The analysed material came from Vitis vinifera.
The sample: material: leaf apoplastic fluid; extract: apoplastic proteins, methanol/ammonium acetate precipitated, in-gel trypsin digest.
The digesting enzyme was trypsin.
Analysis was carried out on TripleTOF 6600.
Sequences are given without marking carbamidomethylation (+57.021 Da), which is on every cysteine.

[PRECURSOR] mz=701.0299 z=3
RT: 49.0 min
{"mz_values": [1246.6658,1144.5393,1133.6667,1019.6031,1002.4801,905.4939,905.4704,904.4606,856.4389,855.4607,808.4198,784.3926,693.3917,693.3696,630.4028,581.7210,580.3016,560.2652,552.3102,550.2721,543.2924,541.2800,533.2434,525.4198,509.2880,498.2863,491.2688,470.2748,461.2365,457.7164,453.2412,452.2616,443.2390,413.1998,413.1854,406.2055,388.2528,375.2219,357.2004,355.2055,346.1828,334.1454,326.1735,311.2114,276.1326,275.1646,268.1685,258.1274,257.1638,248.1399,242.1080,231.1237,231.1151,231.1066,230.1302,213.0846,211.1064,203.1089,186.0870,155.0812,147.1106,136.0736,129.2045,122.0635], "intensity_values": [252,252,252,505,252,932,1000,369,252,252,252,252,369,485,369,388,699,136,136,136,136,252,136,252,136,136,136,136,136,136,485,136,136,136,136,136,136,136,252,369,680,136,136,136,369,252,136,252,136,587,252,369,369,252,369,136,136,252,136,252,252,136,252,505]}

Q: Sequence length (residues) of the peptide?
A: Residue count: 20.

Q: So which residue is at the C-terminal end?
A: The residue is lysine (K).

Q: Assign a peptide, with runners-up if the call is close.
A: {"QFPGLSPGALNNPDLYAAQK": 0.99}

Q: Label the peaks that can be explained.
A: y1 (147.1106), y2 (275.1646), y5 (580.3016), y6 (693.3917), y7 (808.4198), y8 (905.4704), y8(2+) (453.2412), y11 (1246.6658), b2 (276.1326), b5 (543.2924), b8 (784.3926), b9 (855.4607), y2-H2O (257.1638), y9-NH3 (1002.4801), y17-NH3(2+) (856.4389), y18-H2O(2+) (904.4606), b2-H2O (258.1274), b4-NH3 (413.1854), a2 (248.1399), int(PGL) (268.1685), int(PDL) (326.1735), int(PDLYA) (560.2652), imm. Y (136.0736)

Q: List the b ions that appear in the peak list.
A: b2, b5, b8 and b9.

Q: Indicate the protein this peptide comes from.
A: DUF7705 domain-containing protein (VIT_07s0005g02710, F6HZG4), residues 100 to 119 (not unique: other genes encoding it, 2).